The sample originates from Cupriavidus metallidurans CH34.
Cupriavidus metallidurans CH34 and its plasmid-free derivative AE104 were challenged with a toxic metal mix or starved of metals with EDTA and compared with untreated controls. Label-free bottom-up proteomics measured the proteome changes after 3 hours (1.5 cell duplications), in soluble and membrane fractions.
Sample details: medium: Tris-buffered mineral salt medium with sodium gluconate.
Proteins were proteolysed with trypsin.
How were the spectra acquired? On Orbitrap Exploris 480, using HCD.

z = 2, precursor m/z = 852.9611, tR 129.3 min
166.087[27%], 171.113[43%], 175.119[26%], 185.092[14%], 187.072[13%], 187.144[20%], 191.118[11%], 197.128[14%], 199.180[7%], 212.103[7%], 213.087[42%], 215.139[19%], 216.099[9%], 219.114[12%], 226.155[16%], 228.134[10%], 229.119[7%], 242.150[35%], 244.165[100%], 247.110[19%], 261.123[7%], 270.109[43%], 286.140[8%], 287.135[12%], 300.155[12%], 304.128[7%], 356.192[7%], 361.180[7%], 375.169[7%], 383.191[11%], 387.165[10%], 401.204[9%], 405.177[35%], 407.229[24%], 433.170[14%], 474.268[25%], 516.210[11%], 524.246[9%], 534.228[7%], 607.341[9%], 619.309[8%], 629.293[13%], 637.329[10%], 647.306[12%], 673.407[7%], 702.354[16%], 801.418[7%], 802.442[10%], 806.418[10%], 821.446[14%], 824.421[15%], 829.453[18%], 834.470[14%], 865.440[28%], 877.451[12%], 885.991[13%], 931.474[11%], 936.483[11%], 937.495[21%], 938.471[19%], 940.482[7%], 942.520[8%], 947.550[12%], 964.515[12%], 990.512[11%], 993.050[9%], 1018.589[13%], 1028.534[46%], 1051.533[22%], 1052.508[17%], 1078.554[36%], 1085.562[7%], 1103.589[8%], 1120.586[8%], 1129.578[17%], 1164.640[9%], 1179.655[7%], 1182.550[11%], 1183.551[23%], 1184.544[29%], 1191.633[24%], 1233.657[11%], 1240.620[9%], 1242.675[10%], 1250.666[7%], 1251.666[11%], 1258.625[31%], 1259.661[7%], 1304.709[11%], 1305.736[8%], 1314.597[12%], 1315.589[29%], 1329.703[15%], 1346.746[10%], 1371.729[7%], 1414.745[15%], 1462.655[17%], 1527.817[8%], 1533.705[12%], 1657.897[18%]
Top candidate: GELTLLNVYLDTPTR 90%
Modifications: none
Formula: C76H125N19O25
Calculated mass: 1703.9094 Da
Explained intensity: 14%
Bond coverage: 9 of 14
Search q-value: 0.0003
From protein: CYTH domain-containing protein (Rmet_3182, Q1LIH2)
Residues: 31-45
Protein's organism: Cupriavidus metallidurans
Order not shown by the fragments: G1-E2, Y9-D11, T12-T14
Fragment assignments: 1078.554 [y9], 865.440 [y7], 175.119 [y1], 474.268 [y4], 1191.633 [y10], 187.072 [b2], 300.155 [b3], 964.515 [y8], 1304.709 [y11], 383.191 [b4-H2O], 401.204 [b4], 356.192 [y3-NH3]
Apparently also in the isolation window: AAPDGYTLLGGTISSHAINISLYPK, charge 3, m/z 853.79; its peaks: 244.165 [y2], 407.229 [y3], 607.341 [y5], 834.470 [y7], 947.550 [y8], 1018.589 [y9], 1657.897 [y16]